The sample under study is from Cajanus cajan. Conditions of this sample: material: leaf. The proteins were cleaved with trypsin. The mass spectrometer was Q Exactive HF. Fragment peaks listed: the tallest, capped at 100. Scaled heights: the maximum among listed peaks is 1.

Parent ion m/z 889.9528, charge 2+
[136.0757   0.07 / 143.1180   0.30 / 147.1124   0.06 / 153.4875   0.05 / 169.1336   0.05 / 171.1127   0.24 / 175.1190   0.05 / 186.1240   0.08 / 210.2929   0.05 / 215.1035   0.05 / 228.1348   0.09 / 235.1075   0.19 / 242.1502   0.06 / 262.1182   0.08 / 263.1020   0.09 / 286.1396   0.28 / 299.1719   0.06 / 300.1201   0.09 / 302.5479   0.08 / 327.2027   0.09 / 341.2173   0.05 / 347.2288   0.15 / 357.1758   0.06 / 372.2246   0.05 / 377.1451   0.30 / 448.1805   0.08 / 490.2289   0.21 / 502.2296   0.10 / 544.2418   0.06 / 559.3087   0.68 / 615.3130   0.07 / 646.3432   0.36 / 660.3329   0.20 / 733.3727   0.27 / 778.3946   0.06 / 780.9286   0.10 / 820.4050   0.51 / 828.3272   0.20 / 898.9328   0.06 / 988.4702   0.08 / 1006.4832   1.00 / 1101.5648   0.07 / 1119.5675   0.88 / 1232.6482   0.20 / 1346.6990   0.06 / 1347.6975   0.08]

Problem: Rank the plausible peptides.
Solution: AVDFNIIWSSSPDSLK, 99%

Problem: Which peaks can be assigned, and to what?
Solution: a2 = 143.1180 | y1 = 147.1124 | b2 = 171.1127 | int VD = 215.1035 | int NI = 228.1348 | int DF-CO = 235.1075 | int FN = 262.1182 | int DF = 263.1020 | b3 = 286.1396 | int SPD = 300.1201 | int NII = 341.2173 | y3 = 347.2288 | int DFN = 377.1451 | int WSSS = 448.1805 | int DFNI = 490.2289 | y5 = 559.3087 | y6 = 646.3432 | b6 = 660.3329 | y7 = 733.3727 | y8 = 820.4050 | y9-H2O = 988.4702 | y9 = 1006.4832 | y10-H2O = 1101.5648 | y10 = 1119.5675 | y11 = 1232.6482 | y12 = 1346.6990 | y12+i = 1347.6975

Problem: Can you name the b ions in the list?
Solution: b2, b3 and b6.